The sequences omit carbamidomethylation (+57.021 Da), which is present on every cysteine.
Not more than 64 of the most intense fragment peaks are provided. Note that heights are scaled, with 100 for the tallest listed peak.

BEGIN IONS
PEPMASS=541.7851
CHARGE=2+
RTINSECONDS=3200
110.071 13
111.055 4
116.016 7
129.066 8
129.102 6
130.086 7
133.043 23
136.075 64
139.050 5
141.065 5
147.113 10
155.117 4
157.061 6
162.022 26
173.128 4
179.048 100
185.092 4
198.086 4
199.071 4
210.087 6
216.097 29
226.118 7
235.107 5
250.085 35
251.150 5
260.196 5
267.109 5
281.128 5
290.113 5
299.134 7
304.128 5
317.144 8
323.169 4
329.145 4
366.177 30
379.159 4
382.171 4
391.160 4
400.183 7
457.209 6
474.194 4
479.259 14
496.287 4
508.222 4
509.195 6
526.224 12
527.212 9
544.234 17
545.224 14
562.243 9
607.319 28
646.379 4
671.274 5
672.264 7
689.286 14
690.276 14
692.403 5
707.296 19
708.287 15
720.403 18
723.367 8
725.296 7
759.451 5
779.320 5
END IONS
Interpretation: VEHIQILAC
Estimated confidence: confident, 99%
Next best: none found
Formula: C47H79N13O14S | Calculated monoisotopic mass: 1081.5590 Da | Mass error: -3.1 ppm | Backbone bonds with an ion: 6 of 8 | Precursor neutral mass: 1081.556 Da | Peptide ends: one end was not made by the enzyme
Assignments:
y1: 179.048
y2: 250.085
b3: 366.177
b5: 607.319
immonium C(cam): 133.043
b6: 720.403
b4: 479.259
immonium H: 110.071
a6: 692.403

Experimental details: Protein digestion was performed with trypsin. Acquisition details: instrument Q Exactive HF, fragmentation HCD.